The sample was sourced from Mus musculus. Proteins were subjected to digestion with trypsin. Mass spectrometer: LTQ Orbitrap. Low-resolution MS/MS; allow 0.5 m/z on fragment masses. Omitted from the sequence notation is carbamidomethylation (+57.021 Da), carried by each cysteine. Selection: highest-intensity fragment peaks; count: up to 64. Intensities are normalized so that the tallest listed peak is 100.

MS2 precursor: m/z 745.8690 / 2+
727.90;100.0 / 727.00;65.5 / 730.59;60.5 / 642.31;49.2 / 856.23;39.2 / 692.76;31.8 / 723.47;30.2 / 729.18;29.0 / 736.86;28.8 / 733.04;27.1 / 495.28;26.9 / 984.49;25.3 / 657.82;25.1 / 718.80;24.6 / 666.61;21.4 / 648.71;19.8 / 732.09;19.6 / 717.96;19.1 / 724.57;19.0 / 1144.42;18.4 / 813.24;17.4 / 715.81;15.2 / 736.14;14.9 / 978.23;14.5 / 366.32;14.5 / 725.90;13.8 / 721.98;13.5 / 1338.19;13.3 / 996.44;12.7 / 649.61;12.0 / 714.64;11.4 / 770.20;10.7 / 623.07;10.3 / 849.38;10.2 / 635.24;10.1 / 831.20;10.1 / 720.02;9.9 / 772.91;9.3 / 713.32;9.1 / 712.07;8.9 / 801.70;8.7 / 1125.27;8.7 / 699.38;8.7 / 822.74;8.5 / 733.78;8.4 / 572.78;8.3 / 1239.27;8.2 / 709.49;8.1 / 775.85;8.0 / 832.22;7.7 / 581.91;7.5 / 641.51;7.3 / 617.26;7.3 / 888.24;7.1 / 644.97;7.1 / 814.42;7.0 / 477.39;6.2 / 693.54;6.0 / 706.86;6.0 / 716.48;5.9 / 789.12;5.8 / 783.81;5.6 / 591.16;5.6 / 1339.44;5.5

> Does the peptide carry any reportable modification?
Yes. To report: a heavy SILAC label on K13.

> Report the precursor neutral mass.
It is 1489.723 Da, since (m/z − 1.00728) × 2 gives that value.

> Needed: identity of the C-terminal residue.
That is lysine (K).

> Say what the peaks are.
366.32 [y3], 495.28 [y4], 642.31 [y5], 856.23 [y7], 984.49 [y8], 1144.42 [y9], 572.78 [y9++], 635.24 [b6], 849.38 [b8], 996.44 [b9], 1125.27 [b10], 477.39 [y4-H2O], 617.26 [b6-H2O], 831.20 [b8-H2O], 736.86 [prec-H2O++]

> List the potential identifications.
ASSTCQLTFENVK[Label:13C(6)]
Certainty: secure

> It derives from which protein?
Short/branched chain specific acyl-CoA dehydrogenase, mitochondrial (Acadsb, Q9DBL1), residues 257 to 269.

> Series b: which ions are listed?
b6, b8, b9 and b10.

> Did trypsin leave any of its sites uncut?
The peptide contains none.

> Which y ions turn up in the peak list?
y3, y4, y5, y7, y8 and y9.